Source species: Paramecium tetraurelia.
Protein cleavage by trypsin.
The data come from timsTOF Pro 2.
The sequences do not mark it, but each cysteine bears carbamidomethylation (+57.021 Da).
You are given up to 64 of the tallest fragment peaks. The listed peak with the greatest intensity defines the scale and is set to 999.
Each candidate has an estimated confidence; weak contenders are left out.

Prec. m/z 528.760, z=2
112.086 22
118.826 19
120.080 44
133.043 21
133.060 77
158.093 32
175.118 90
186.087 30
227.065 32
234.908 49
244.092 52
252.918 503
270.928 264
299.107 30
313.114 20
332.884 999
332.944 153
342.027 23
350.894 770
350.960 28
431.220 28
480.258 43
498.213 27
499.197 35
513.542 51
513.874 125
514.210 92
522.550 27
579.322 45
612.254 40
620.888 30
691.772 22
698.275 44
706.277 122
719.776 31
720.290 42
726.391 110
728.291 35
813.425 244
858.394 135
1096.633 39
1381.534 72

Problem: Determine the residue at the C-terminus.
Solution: R, that is, arginine.

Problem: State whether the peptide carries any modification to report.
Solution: No, none to report.

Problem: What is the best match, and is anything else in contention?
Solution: DQSFVFASR [99%]

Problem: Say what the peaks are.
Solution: 813.425 is y7 | 726.391 is y6 | 175.118 is y1 | 244.092 is b2 | 579.322 is y5 | 120.080 is immonium F | 480.258 is y4 | 227.065 is b2-NH3 | 158.093 is y1-NH3 | 112.086 is immonium R-NH3 | 313.114 is b3-H2O

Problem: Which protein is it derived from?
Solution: AB hydrolase-1 domain-containing protein (GSPATT00017617001, A0DJQ6), residues 296 to 304; it is shared, with other genes numbering 1.

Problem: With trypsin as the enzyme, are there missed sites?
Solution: Missed sites: 0.

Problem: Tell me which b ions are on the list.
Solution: b2.

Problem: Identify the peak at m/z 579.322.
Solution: The ion y5 accounts for m/z 579.322: the last 5 residues (VFASR), charge 1+.